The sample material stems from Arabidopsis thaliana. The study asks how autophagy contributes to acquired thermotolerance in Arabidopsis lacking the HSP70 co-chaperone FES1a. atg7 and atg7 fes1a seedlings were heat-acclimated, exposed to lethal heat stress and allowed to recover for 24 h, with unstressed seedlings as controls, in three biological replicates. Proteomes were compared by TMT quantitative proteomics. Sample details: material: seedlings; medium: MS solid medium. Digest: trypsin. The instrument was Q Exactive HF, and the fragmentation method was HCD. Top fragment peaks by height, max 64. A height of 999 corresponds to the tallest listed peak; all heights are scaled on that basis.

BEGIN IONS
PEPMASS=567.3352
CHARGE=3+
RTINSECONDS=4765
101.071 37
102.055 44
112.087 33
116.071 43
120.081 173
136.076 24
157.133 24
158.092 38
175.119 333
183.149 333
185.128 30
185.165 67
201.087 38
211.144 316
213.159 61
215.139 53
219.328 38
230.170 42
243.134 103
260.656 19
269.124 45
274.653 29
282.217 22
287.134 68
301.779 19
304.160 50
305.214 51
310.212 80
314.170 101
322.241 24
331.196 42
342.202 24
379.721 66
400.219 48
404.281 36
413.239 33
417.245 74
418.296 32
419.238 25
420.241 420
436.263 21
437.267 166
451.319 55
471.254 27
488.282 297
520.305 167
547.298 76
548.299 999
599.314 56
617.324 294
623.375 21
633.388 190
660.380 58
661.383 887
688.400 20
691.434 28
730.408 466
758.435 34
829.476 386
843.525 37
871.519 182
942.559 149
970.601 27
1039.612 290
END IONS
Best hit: [TMTpro]-DQLPLVLEALER
Reliability: 0.99
Elemental formula: C70[13C]7H131N17[15N]2O23 | Error: -0.2 ppm | Bond coverage: 11 of 11 | Residues the ladder does not order: none
Assignments:
- Q immonium, 101.071
- E immonium, 102.055
- R-NH3 immonium, 112.087
- int AL-CO, 157.133
- y1-NH3, 158.092
- y1, 175.119
- int LP-CO, 183.149
- int AL, 185.128
- int LV-CO, 185.165
- int EA, 201.087
- int LP, 211.144
- int LV, 213.159
- int LE-CO, 215.139
- int LE, 243.134
- y2-NH3, 287.134
- y2, 304.160
- tag ion, 305.214
- int PLV, 310.212
- int LEA, 314.170
- int VLE, 342.202
- y3-NH3, 400.219
- int VLEA, 413.239
- y3, 417.245
- b1, 420.241
- y4-NH3, 471.254
- y4, 488.282
- y9^2, 520.305
- b2, 548.299
- y5-H2O, 599.314
- y5, 617.324
- int PLVLEA, 623.375
- a3, 633.388
- b3, 661.383
- y6, 730.408
- b4, 758.435
- y7, 829.476
- a5, 843.525
- b5, 871.519
- y8, 942.559
- y9, 1039.612